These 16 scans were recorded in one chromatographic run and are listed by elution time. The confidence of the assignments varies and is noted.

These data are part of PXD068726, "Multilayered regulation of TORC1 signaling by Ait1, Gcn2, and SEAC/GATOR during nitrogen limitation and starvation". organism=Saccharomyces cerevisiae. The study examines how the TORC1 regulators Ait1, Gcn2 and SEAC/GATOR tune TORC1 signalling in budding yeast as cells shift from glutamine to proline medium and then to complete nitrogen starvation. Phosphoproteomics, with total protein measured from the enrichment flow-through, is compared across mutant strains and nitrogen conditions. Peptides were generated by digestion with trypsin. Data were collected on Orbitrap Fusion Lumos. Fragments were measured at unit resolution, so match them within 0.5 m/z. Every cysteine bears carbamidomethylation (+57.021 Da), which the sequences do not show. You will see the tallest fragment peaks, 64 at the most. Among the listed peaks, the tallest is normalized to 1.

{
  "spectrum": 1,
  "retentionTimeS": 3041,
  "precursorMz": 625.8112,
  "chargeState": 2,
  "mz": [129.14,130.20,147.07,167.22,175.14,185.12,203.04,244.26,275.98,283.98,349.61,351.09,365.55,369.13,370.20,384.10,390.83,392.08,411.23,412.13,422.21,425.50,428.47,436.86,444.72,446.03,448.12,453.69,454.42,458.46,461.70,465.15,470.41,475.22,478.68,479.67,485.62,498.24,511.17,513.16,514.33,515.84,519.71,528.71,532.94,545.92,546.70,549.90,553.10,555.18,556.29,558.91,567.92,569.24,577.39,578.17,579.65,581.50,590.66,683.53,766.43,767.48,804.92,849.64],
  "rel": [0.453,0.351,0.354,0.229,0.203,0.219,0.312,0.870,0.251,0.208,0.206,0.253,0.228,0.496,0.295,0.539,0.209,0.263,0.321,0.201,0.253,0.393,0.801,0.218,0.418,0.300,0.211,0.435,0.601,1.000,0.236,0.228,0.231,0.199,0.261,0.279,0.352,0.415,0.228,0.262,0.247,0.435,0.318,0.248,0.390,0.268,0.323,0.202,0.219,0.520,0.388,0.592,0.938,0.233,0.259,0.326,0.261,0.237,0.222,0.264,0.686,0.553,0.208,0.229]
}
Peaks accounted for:
147.07: y1
244.26: y2
428.47: y4
766.43: y7
384.10: y7(2+)
203.04: b2
129.14: y1-H2O
849.64: y8-H3PO4
425.50: y8-H3PO4(2+)
185.12: b2-H2O
175.14: a2
275.98: a3
Leading candidate: SDTT(+79.97)PIKPSPK, probability 0.85 or S(+79.97)DTTPIKPSPK, probability 0.05 or SDT(+79.97)TPIKPSPK, probability 0.05

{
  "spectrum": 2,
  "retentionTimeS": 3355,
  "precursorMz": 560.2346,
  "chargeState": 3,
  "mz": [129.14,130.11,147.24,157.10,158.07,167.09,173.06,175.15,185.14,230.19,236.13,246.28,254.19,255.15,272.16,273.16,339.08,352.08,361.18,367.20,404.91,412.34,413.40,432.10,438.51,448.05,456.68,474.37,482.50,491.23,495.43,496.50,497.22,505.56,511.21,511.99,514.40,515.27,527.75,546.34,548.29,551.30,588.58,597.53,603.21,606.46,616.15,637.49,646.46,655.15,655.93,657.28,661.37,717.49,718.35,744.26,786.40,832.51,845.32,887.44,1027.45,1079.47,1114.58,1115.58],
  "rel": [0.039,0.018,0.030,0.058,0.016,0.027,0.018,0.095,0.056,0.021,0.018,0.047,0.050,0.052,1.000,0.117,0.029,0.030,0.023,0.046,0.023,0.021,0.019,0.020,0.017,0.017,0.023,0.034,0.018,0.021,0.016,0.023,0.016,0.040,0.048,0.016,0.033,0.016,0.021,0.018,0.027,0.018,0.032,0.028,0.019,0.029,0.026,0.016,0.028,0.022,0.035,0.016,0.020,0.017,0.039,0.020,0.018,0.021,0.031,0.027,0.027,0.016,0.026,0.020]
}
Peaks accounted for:
175.15: y1
272.16: y2
474.37: y4
185.14: b2
352.08: b3
255.15: y2-NH3
786.40: y7-H3PO4
887.44: y8-H3PO4
167.09: b2-H2O
367.20: b4-H3PO4
Leading candidate: PSS(+79.97)LTKTES(+79.97)NSDPR, probability 0.60 or PSS(+79.97)LT(+79.97)KTESNSDPR, probability 0.10 or PS(+79.97)SLTKTES(+79.97)NSDPR, probability 0.10 or PSS(+79.97)LTKT(+79.97)ESNSDPR, probability 0.05 or anything else, probability 0.15

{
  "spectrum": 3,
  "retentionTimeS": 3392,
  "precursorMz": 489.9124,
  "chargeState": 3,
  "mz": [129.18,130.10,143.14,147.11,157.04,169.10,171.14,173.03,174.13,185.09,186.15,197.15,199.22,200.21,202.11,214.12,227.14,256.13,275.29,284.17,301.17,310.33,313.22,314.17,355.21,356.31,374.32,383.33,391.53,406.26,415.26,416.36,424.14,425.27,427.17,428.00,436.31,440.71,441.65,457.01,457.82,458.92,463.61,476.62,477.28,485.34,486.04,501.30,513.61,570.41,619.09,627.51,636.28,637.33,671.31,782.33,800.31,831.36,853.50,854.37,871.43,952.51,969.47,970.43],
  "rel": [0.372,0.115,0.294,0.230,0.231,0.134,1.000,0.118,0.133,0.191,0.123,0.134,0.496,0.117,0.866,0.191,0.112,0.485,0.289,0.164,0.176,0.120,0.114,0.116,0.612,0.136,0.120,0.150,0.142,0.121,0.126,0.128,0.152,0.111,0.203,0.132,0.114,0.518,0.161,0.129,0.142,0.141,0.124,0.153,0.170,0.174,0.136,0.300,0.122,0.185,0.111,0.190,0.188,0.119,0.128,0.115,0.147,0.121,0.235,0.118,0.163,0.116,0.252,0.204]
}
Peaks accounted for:
147.11: y1
275.29: y2
501.30: y4
969.47: y8
485.34: y8(2+)
202.11: b2
301.17: b3
129.18: y1-H2O
440.71: y7-H2O(2+)
185.09: b2-NH3
284.17: b3-NH3
174.13: a2
570.41: b6 or y5-H3PO4
Leading candidate: SNVVVAETS(+79.97)PEKK, probability 0.55 or SNVVVAET(+79.97)SPEKK, probability 0.45

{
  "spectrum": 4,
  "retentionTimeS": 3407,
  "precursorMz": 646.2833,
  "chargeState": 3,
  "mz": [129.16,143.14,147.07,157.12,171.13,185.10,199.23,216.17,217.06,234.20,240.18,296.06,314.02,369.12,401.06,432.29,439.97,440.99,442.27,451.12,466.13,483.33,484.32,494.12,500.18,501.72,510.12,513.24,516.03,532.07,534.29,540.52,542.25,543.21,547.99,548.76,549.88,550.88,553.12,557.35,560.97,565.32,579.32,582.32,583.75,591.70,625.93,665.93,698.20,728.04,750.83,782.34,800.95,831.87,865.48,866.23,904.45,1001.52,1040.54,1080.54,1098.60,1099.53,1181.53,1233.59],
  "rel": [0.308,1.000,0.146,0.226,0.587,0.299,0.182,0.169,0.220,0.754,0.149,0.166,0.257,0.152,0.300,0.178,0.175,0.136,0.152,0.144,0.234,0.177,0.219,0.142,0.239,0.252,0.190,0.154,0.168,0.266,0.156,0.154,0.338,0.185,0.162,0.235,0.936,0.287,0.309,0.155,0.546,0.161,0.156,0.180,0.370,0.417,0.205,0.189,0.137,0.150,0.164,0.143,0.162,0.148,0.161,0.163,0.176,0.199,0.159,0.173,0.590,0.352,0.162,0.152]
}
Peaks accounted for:
147.07: y1
234.20: y2
579.32: y5
904.45: y8
1001.52: y9
1098.60: y10
549.88: y10(2+)
534.29: y15(3+)
171.13: b2
560.97: b11(2+)
129.16: y1-H2O
216.17: y2-H2O
217.06: y2-NH3
240.18: b3-H3PO4
553.12: b6-H3PO4
143.14: a2
501.72: y9(2+) or y14(3+)
1099.53: y10+i
Leading candidate: AVS(+79.97)PTDSTPPSTHTEDSK, probability 0.95

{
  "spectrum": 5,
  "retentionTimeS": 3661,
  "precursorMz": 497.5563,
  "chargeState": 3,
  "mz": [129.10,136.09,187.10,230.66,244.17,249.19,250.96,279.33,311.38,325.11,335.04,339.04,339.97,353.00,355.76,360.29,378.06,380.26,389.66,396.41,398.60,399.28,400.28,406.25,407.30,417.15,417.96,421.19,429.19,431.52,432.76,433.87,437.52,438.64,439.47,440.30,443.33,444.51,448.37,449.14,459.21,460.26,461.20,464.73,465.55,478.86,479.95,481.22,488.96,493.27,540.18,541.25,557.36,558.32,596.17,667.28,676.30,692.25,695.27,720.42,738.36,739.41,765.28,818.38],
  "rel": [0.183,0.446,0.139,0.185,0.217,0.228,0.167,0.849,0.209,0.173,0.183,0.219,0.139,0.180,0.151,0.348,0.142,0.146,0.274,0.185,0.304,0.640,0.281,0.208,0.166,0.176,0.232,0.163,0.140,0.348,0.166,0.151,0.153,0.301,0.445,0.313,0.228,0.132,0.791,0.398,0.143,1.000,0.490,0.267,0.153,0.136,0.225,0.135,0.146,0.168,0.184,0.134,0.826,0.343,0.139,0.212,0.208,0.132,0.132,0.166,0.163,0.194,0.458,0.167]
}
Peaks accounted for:
460.26: y4
557.36: y5
279.33: y5(2+)
136.09: b2(2+)
244.17: y2-H2O
765.28: b7-H3PO4
129.10: a1
558.32: y5+i
Leading candidate: RLS(+79.97)TSS(+79.97)AAPPTSR, probability 0.35 or RLS(+79.97)TS(+79.97)SAAPPTSR, probability 0.25 or RLSTS(+79.97)S(+79.97)AAPPTSR, probability 0.15 or RLST(+79.97)SS(+79.97)AAPPTSR, probability 0.10 or anything else, probability 0.15

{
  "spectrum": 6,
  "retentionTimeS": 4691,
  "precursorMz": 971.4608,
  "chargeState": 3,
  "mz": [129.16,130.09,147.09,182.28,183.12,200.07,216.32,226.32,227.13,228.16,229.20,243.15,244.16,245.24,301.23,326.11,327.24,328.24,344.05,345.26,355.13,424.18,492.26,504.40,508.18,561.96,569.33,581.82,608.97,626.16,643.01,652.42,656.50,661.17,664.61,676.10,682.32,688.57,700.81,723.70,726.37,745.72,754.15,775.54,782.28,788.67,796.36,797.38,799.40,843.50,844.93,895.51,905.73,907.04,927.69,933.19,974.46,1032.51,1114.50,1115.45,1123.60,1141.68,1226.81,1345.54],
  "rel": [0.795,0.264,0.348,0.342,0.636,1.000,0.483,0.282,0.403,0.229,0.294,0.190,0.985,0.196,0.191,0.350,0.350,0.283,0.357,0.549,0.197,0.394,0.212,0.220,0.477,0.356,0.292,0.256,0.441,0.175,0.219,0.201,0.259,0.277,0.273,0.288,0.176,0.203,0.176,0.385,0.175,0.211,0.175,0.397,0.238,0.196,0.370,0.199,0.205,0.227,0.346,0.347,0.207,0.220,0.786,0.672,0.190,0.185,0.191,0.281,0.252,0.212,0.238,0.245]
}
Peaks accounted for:
147.09: y1
244.16: y2
345.26: y3
688.57: y6
1032.51: y9
682.32: y12(2+)
1123.60: y20(2+)
129.16: y1-H2O
1345.54: y12-H2O
355.13: b4-NH3
974.46: b9-H2O
504.40: b10-H3PO4(2+)
561.96: b11-H3PO4(2+)
676.10: b13-H3PO4(2+)
726.37: b14-H3PO4(2+)
200.07: a2
569.33: b6-H3PO4 or y5-H2O
775.54: y7 or b14(2+)
1114.50: b21-H3PO4(2+) or y20-H2O(2+)
Leading candidate: QVGSS(+79.97)KPEVIDLDTESDQESTNKTPK, probability 0.55 or QVGSSKPEVIDLDT(+79.97)ESDQESTNKTPK, probability 0.30 or QVGSSKPEVIDLDTES(+79.97)DQESTNKTPK, probability 0.15

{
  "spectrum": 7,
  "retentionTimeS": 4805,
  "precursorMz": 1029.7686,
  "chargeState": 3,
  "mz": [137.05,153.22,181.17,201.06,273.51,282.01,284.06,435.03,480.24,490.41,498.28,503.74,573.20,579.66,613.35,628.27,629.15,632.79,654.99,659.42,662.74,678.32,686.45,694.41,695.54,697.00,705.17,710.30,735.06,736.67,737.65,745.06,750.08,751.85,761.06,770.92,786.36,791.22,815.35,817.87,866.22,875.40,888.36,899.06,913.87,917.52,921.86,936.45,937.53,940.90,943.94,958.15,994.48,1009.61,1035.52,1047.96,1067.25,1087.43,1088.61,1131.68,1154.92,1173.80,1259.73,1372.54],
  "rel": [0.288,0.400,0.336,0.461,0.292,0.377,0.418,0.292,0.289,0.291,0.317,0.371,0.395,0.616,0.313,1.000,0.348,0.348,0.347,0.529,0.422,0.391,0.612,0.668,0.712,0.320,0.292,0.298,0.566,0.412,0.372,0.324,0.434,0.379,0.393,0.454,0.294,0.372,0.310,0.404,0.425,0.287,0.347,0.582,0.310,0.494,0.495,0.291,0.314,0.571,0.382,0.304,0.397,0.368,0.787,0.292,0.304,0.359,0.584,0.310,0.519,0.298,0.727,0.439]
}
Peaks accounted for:
791.22: b7
761.06: b14(2+)
1372.54: y12-H3PO4
435.03: b4-H2O
710.30: b19-H2O(3+) or b19-NH3(3+)
Leading candidate: ESVHNHSDGDDVDIPMDDS(+79.97)PVNEEARK, probability 0.45 or ES(+79.97)VHNHSDGDDVDIPMDDSPVNEEARK, probability 0.30 or ESVHNHS(+79.97)DGDDVDIPMDDSPVNEEARK, probability 0.15

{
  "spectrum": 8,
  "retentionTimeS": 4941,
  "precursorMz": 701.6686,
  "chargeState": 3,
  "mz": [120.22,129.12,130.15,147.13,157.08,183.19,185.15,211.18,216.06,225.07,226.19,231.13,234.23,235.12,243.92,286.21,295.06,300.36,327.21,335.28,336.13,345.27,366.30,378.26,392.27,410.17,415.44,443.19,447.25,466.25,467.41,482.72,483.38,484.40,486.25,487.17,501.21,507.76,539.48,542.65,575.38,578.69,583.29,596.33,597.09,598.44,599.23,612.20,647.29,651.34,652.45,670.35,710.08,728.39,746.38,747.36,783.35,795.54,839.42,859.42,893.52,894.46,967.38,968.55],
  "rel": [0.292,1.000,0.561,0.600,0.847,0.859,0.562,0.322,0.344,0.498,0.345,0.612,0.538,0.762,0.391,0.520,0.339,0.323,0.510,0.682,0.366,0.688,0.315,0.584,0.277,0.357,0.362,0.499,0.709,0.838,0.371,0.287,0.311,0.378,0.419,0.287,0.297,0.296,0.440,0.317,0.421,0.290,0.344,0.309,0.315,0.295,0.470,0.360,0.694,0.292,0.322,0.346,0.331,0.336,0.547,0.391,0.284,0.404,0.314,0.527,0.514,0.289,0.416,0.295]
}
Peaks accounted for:
147.13: y1
345.27: y3
599.23: y5
728.39: y6
185.15: b2
670.35: b6
783.35: b7
392.27: b7(2+)
539.48: b9(2+)
129.12: y1-H2O
501.21: y5-H3PO4
157.08: a2
578.69: y10-H2O(2+) or y10-NH3(2+)
120.22: imm F
Leading candidate: LAPHHNIFM(+15.99)ANLESS(+79.97)PTK, probability 0.90 or LAPHHNIFM(+15.99)ANLES(+79.97)SPTK, probability 0.05

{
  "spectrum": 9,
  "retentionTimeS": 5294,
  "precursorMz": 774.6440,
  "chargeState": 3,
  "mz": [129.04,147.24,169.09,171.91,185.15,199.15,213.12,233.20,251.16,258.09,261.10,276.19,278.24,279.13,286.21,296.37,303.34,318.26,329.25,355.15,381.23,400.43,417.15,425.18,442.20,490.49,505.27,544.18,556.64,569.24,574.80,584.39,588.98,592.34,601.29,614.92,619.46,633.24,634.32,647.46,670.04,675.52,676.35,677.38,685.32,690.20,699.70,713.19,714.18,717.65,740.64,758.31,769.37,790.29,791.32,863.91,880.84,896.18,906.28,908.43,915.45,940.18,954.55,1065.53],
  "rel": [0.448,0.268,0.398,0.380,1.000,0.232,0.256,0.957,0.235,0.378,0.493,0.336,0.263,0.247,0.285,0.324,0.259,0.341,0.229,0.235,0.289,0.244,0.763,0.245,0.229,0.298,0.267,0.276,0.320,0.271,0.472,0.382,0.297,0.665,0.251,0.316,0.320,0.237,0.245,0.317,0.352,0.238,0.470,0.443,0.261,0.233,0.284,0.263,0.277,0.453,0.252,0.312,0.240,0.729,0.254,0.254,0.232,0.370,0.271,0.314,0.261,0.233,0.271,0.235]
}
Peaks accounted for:
147.24: y1
276.19: y2
505.27: y4
592.34: y5
490.49: y8(2+)
261.10: b2
318.26: b3
417.15: b4
758.31: b7
614.92: b11(2+)
129.04: y1-H2O
915.45: b9-NH3
233.20: a2
Leading candidate: M(+15.99)IGVLNNSSES(+79.97)DEEESNDEK, probability 0.45 or M(+15.99)IGVLNNSS(+79.97)ESDEEESNDEK, probability 0.25 or M(+15.99)IGVLNNSSESDEEES(+79.97)NDEK, probability 0.20 or M(+15.99)IGVLNNS(+79.97)SESDEEESNDEK, probability 0.10

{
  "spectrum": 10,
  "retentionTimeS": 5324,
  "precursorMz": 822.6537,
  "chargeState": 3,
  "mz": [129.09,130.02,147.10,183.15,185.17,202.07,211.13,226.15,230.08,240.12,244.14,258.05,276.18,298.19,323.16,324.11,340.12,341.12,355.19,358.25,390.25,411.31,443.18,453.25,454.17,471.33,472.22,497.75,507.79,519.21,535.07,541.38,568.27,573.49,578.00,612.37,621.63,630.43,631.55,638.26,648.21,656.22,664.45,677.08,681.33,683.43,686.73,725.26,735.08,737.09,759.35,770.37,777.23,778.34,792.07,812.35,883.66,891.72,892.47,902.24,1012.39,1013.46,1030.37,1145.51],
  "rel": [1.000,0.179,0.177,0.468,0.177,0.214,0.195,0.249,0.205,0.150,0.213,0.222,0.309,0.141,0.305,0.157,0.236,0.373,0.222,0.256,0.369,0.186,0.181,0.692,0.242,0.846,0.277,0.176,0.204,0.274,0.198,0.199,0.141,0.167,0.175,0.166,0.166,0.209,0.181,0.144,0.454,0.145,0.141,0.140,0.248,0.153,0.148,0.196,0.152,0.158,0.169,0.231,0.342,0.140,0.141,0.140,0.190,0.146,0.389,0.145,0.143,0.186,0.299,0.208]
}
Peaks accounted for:
147.10: y1
276.18: y2
390.25: y3
519.21: y4
648.21: y5
777.23: y6
892.47: y7
230.08: b2
358.25: b3
471.33: b4
568.27: b5
681.33: b6
129.09: y1-H2O
759.35: y6-H2O
340.12: b3-H2O
453.25: b4-H2O
664.45: b6-NH3
202.07: a2
341.12: b6(2+) or b3-NH3
454.17: b4-H2O+i
472.22: b4+i
778.34: y6+i
Leading candidate: DNKLPLS(+79.97)NENDS(+79.97)SDEEENEK, probability 0.60 or DNKLPLS(+79.97)NENDSS(+79.97)DEEENEK, probability 0.30 or DNKLPLSNENDS(+79.97)S(+79.97)DEEENEK, probability 0.05

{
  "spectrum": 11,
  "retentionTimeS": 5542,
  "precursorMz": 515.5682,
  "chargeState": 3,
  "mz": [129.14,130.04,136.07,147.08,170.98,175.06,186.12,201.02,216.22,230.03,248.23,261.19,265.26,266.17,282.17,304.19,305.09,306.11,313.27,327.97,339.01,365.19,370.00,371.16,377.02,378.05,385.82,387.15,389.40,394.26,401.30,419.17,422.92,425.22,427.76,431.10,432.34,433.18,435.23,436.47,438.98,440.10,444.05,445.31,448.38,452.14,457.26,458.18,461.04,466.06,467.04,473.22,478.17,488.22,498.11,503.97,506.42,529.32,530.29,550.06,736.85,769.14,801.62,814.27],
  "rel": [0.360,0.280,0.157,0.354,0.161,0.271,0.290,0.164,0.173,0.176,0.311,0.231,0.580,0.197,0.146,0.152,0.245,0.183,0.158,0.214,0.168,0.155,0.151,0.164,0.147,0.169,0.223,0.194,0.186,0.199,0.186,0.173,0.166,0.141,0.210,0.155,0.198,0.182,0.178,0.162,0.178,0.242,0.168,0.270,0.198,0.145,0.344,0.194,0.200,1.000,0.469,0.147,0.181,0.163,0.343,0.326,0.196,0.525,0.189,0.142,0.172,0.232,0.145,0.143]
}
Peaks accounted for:
147.08: y1
248.23: y2
432.34: y4
529.32: y5
265.26: y5(2+)
365.19: y7(2+)
175.06: b2
452.14: b8(2+)
129.14: y1-H2O
503.97: y10-H3PO4(2+)
530.29: y5+i
Leading candidate: SSS(+79.97)VHS(+79.97)ASLPALTK, probability 0.40 or SSS(+79.97)VHSAS(+79.97)LPALTK, probability 0.25 or SS(+79.97)SVHS(+79.97)ASLPALTK, probability 0.10 or SSSVHS(+79.97)AS(+79.97)LPALTK, probability 0.10 or anything else, probability 0.15

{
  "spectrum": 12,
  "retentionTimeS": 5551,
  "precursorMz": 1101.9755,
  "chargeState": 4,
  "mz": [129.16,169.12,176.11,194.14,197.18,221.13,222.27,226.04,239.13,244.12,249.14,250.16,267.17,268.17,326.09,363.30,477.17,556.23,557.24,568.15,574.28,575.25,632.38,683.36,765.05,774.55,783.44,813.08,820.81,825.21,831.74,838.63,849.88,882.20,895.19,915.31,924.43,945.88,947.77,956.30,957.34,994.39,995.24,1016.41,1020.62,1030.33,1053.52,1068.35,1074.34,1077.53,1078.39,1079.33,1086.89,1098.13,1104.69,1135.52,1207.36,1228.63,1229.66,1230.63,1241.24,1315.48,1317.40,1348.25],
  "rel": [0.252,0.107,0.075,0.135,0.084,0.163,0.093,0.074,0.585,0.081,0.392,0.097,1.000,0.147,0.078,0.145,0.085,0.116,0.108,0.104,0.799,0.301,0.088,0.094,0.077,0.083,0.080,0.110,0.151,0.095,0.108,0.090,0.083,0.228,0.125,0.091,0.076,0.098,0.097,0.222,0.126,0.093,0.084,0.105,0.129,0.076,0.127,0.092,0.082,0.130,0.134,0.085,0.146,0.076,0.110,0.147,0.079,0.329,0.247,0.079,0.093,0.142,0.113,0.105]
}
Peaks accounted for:
363.30: y3
477.17: y4
574.28: y5
774.55: y7
1016.41: y9
1228.63: y11
765.05: y14(2+)
947.77: y26(3+)
267.17: b2
783.44: b12(2+)
129.16: y1-H2O
556.23: y5-H2O
249.14: b2-H2O
1078.39: b18-H3PO4(2+)
1098.13: b29-H3PO4(3+)
239.13: a2
956.30: y18(2+) or b15(2+)
1348.25: y35(3+) or b35(3+)
1077.53: precursor-H3PO4(4+)
575.25: y5+i
1229.66: y11+i
Leading candidate: HEPYS(+79.97)QRFGS(+79.97)DTDDDDIDLKPVEGGKDPDNQSLPNSEK, probability 0.35 or HEPYS(+79.97)QRFGSDT(+79.97)DDDDIDLKPVEGGKDPDNQSLPNSEK, probability 0.15 or HEPYSQRFGS(+79.97)DT(+79.97)DDDDIDLKPVEGGKDPDNQSLPNSEK, probability 0.15 or HEPY(+79.97)SQRFGS(+79.97)DTDDDDIDLKPVEGGKDPDNQSLPNSEK, probability 0.10 or anything else, probability 0.25

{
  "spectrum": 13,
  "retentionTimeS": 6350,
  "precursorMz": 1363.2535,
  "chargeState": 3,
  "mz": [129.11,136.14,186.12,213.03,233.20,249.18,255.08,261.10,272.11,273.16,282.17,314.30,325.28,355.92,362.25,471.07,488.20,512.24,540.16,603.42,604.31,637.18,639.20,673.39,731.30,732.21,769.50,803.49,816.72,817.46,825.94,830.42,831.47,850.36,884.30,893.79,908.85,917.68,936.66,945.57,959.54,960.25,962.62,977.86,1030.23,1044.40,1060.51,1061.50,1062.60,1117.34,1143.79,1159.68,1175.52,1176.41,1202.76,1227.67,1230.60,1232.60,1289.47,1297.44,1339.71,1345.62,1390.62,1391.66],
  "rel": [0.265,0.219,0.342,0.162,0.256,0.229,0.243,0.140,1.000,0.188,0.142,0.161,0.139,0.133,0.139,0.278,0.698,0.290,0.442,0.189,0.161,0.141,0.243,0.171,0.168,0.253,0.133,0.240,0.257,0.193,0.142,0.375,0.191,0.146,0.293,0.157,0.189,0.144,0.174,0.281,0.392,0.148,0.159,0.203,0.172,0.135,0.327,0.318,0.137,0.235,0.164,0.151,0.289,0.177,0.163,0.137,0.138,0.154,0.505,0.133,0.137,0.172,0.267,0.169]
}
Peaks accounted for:
272.11: y2
488.20: y4
603.42: y5
731.30: y6
830.42: y7
945.57: y8
1060.51: y9
1175.52: y10
1289.47: y11
1390.62: y12
825.94: y14(2+)
1044.40: b9
1159.68: b10
1230.60: b11
1345.62: b12
673.39: b12(2+)
255.08: y2-NH3
769.50: b7-NH3
249.18: a2
136.14: imm Y
831.47: y7+i
1176.41: y10+i
1391.66: y12+i
Leading candidate: IYGKPVQEEDADIDNLPS(+79.97)DEEPYTNDDDVQDSEPR, probability 0.85 or anything else, probability 0.15

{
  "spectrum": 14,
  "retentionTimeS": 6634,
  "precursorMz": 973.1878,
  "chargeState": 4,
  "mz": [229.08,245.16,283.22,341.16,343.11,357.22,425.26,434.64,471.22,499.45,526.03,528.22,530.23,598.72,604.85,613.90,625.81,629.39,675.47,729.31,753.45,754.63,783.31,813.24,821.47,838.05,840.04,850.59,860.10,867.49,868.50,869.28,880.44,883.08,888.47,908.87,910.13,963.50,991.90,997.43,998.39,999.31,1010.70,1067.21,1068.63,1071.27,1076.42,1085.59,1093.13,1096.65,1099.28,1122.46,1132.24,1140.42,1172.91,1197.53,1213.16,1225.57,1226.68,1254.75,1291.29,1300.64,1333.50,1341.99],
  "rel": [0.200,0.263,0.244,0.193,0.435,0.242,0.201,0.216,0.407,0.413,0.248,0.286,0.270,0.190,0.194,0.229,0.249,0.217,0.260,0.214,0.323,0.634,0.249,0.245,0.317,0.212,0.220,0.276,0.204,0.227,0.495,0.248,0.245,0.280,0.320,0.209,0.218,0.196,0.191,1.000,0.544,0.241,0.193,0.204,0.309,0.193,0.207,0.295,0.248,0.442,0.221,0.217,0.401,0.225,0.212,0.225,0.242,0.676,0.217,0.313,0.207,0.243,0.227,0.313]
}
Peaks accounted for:
1333.50: y23(2+)
343.11: b3
471.22: b4
528.22: b5
753.45: b7
868.50: b8
434.64: b8(2+)
997.43: b9
499.45: b9(2+)
1096.65: b10
1225.57: b11
629.39: y5-NH3
1254.75: y11-H3PO4
1068.63: y19-H3PO4(2+)
998.39: b9+i
1226.68: b11+i
Leading candidate: RADQGPQDEVEATQMNDLTSAIS(+79.97)PS(+79.97)SRQAQELEK, probability 0.15 or RADQGPQDEVEATQMNDLTSAIS(+79.97)PSS(+79.97)RQAQELEK, probability 0.15 or RADQGPQDEVEATQMNDLTS(+79.97)AIS(+79.97)PSSRQAQELEK, probability 0.10 or RADQGPQDEVEATQMNDLTS(+79.97)AISPS(+79.97)SRQAQELEK, probability 0.10 or anything else, probability 0.50

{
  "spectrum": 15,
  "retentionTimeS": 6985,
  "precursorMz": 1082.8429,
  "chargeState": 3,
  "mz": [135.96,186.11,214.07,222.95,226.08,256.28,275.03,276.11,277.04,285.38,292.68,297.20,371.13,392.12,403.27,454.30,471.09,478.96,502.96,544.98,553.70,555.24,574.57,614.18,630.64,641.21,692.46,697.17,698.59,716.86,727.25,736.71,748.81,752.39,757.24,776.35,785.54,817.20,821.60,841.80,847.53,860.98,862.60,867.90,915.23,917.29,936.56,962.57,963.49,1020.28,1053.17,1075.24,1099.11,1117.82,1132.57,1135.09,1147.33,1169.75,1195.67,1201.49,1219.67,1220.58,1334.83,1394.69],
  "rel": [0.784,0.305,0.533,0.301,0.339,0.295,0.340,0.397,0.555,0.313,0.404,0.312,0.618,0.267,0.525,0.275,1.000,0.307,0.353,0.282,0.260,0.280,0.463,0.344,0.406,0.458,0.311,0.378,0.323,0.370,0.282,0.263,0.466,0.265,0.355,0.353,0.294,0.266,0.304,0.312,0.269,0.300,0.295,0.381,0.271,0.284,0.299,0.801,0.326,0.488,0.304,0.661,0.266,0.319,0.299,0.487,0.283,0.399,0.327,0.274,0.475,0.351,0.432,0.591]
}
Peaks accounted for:
276.11: y2
776.35: y7
847.53: y8
962.57: y9
1132.57: y11
1219.67: y12
1334.83: y13
277.04: b2
1201.49: y12-H2O
727.25: b6-H2O
135.96: imm Y
963.49: y9+i
1220.58: y12+i
Leading candidate: IYT(+79.97)EASRSLYEYQLDDSGIDATTAQVTR, probability 0.35 or IYTEASRS(+79.97)LYEYQLDDSGIDATTAQVTR, probability 0.25 or IYTEAS(+79.97)RSLYEYQLDDSGIDATTAQVTR, probability 0.15 or IYTEASRSLY(+79.97)EYQLDDSGIDATTAQVTR, probability 0.10

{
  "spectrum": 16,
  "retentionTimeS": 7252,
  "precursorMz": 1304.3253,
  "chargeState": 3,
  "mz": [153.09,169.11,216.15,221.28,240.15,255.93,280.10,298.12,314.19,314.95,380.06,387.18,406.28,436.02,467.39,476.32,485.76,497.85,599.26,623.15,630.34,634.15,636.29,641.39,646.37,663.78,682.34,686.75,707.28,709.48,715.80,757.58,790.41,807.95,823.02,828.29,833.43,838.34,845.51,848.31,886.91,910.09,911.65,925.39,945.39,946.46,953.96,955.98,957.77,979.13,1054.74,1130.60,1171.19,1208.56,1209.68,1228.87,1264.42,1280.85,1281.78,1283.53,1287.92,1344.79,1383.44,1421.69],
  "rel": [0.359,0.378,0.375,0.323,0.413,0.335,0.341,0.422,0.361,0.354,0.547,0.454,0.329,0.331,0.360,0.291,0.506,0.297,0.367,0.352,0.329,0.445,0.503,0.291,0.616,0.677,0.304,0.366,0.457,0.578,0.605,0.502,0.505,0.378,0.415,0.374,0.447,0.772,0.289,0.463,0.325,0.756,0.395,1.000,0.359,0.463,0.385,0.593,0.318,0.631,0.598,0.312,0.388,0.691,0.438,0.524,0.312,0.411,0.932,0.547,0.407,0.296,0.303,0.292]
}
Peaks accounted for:
646.37: y6
1054.74: y9
1281.78: y11
1228.87: b11
1280.85: y12-H3PO4
Leading candidate: VSAINRPNNYVDSETQTIDNMAVPNLKLS(+79.97)PTITSK, probability 0.80 or anything else, probability 0.20